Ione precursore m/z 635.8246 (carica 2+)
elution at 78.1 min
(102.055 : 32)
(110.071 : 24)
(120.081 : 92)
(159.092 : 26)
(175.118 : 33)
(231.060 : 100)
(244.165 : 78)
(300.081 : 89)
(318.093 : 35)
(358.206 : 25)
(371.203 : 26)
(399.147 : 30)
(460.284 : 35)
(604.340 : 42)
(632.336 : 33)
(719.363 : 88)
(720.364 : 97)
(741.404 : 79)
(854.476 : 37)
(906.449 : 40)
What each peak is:
y2: 244.165
y3: 358.206
y5: 604.340
y6: 741.404
y6 2+: 371.203
y7: 854.476
b2: 231.060
b3: 318.093
b3-H2O: 300.081
b4-H2O: 399.147
immonium H: 110.071
immonium F: 120.081
Matches:
1. DDSVIHFVNPK (99%)
Matched intensity: 63%
Protein match: Nascent polypeptide-associated complex subunit beta (CHLRE_03g213537v5, A8JBX6)
Protein positions: 62-72
Observed mass: 1269.635 Da
Order taken from the database: F7-V8, P10-K11

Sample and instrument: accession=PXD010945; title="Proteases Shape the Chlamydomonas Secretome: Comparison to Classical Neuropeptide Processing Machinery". Taxon: Chlamydomonas reinhardtii. Conditions of this sample: material: soluble secretome of mating gametes; extract: SDS-PAGE gel slice, tryptic digest. The sample was digested using trypsin. Acquisition instrument: Orbitrap Fusion.